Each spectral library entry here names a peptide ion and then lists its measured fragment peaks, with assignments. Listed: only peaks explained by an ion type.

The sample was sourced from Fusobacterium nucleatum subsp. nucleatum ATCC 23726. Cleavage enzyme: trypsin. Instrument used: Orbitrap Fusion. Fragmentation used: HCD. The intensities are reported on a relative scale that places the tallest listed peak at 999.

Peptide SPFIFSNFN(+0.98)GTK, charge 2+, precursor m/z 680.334
mz[120.081]=999 imm(F)
mz[129.102]=290 y1-18
mz[130.086]=119 y1-17
mz[147.113]=228 y1
mz[157.097]=472 a2
mz[185.092]=527 b2
mz[202.083]=57 internal-SN
mz[217.134]=210 internal-PF-28
mz[233.165]=295 internal-FI-28
mz[235.108]=47 internal-FS
mz[245.129]=248 internal-PF
mz[248.161]=81 y2
mz[261.160]=132 internal-FI
mz[287.172]=47 y3-18
mz[305.183]=458 y3
mz[314.151]=132 b3-18
mz[332.161]=691 b3
mz[349.152]=104 internal-FSN
mz[358.213]=77 internal-PFI
mz[402.199]=78 y4-18
mz[403.184]=34 y4-17
mz[417.251]=89 a4
mz[420.210]=469 y4
mz[445.246]=76 b4
mz[464.177]=38 internal-SNFN(+0.98)
mz[496.220]=46 internal-FSNF
mz[549.267]=59 y5-18
mz[567.278]=224 y5
mz[750.344]=48 y7-18
mz[751.330]=38 y7-17
mz[768.353]=335 y7
mz[897.410]=108 y8-18
mz[898.403]=51 y8-17
mz[915.422]=555 y8
mz[1028.505]=226 y9
mz[1175.573]=114 y10
Reliability: 0.99

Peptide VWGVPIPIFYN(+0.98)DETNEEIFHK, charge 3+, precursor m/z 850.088
mz[159.092]=114 imm(W)
mz[183.149]=933 internal-PI-28
mz[197.129]=51 internal-VP
mz[211.144]=619 internal-PI
mz[217.082]=34 internal-DE-28
mz[243.134]=50 internal-EI
mz[244.109]=175 internal-WG
mz[245.077]=36 internal-DE
mz[254.150]=113 internal-GVP
mz[258.161]=368 a2
mz[266.162]=97 y2-18
mz[283.145]=91 internal-FY-28
mz[284.172]=230 y2
mz[285.135]=107 internal-FH
mz[286.156]=627 b2
mz[308.197]=89 internal-PIP
mz[311.139]=56 internal-FY
mz[315.182]=68 a3
mz[343.177]=999 b3
mz[358.213]=359 internal-PIF
mz[367.234]=37 internal-GVPI
mz[414.251]=206 a4
mz[421.282]=62 internal-PIPI
mz[431.241]=200 y3
mz[440.229]=32 internal-WGVP
mz[442.246]=94 b4
mz[521.278]=55 internal-PIFY
mz[544.325]=88 y4
mz[631.291]=37 y10^2+
mz[652.383]=48 b6
mz[673.369]=80 y5
mz[770.339]=47 y12^2+
mz[802.411]=122 y6
mz[843.872]=71 y13^2+
mz[916.456]=47 y7
mz[939.936]=41 y15-18^2+
mz[940.437]=53 y15-18^2+ iso1
mz[948.941]=193 y15^2+
mz[1017.498]=78 y8
mz[1146.545]=62 y9
mz[1261.569]=101 y10
mz[1358.582]=42 y11-18
mz[1359.586]=51 y11-18 iso1
mz[1376.599]=216 y11
mz[1521.659]=31 y12-18
mz[1539.668]=212 y12
mz[1686.734]=148 y13
mz[1896.867]=79 y15
Reliability: 0.98